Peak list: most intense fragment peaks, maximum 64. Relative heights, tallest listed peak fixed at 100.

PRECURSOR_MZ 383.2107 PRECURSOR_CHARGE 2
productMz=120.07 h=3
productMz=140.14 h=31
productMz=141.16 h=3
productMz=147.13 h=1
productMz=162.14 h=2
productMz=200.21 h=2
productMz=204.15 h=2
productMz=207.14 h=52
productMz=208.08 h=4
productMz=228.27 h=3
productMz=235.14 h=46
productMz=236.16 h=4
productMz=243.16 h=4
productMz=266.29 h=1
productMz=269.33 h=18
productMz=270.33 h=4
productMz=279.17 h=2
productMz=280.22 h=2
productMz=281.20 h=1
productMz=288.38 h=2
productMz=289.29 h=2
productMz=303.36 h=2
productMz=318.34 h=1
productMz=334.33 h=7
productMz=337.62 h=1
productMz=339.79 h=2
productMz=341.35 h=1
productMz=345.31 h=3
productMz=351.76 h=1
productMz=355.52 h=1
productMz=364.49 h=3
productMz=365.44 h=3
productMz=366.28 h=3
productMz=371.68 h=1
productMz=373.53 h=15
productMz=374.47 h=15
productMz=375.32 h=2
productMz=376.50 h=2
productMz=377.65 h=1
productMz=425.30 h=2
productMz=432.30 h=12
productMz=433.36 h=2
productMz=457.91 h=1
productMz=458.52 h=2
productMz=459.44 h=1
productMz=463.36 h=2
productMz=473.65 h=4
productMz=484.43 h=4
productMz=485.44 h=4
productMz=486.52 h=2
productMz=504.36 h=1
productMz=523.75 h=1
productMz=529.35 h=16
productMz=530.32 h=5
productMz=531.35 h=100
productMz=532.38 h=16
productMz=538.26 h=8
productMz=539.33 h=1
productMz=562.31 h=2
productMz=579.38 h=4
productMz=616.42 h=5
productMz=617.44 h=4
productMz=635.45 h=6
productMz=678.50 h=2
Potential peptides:
1. SFVEVGK [very strong]
Molecular formula: C35H56N8O11 | Precursor mass error: -0.0 ppm | Cleavages seen: 4 of 6 | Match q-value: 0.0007 | Neutral mass: 764.407 Da
Peak labels: 204.15 y2 | 303.36 y3 | 432.30 y4 | 531.35 y5 | 235.14 b2 | 334.33 b3 | 207.14 a2 | 120.07 immonium F | 433.36 y4+i | 532.38 y5+i

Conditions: Species in the dataset: Bathymodiolus thermophilus and Bathymodiolus azoricus. Recorded for this sample: material: gill tissue. The enzyme used for digestion was trypsin. Low-resolution MS/MS; allow 0.5 m/z on fragment masses.